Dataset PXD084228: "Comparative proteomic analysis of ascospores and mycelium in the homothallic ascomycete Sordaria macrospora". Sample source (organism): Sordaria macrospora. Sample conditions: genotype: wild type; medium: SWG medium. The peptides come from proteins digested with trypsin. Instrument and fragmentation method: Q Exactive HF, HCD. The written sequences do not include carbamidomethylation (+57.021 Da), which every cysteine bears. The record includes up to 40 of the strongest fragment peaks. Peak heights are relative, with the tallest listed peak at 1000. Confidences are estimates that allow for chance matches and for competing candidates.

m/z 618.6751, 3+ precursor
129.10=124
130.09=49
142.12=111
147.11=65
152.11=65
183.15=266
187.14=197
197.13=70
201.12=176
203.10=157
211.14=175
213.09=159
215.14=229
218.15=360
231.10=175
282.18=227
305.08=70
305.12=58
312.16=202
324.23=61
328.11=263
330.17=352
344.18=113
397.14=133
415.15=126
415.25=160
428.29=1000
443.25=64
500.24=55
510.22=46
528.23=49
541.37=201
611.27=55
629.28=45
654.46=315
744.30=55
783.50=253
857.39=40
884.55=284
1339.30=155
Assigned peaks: 428.29 y4, 218.15 y2, 330.17 b3, 654.46 y6, 884.55 y8, 183.15 int(IP-CO), 328.11 int(PDD), 783.50 y7, 215.14 b2, 282.18 int(PIA), 312.16 b3-H2O, 541.37 y5, 187.14 a2, 201.12 y2-NH3, 211.14 int(IP), 231.10 int(TE), 415.25 a4, 213.09 int(PD), 203.10 int(TE-CO), 415.15 int(PDDS), 129.10 y1-H2O, 344.18 int(LTE), 197.13 b2-H2O, 147.11 y1, 443.25 b4, 324.23 int(LLP), 528.23 int(PDDSL), 130.09 y1-NH3, 629.28 int(PDDSLT), 857.39 b8
Possible peptides:
- LTDIPDDSLTELLPIAK 0.99
Modified residues: none
Formula: C83H140N18O29
Monoisotopic mass: 1853.0034 Da
Matched intensity: 88%
Organism: Sordaria macrospora
Neutral mass: 1853.003 Da
Stretches of unproven order: L1-T2, P5-S8, P14-I15